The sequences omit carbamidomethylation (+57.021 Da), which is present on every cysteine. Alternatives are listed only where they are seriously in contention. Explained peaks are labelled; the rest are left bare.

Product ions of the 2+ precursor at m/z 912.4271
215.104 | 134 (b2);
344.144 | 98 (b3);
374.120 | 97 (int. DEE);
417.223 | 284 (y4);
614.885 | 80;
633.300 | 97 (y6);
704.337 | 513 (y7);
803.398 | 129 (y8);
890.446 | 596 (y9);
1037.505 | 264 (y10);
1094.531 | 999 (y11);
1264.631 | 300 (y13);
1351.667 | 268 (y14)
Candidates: {"VDEESGLGFSVATDANGR": "high, 99%"}
PTMs: none; Formula: C75H118N22O31; Bonds covered: 11 of 17; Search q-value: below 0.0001; Observed mass: 1822.840 Da; Residues whose order the peaks leave open: V1-D2, G6-L7, T13-D14, A15-R18

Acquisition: The sample was prepared from Microbacterium sp. Digestion: trypsin. Analysis was carried out on Q Exactive HF.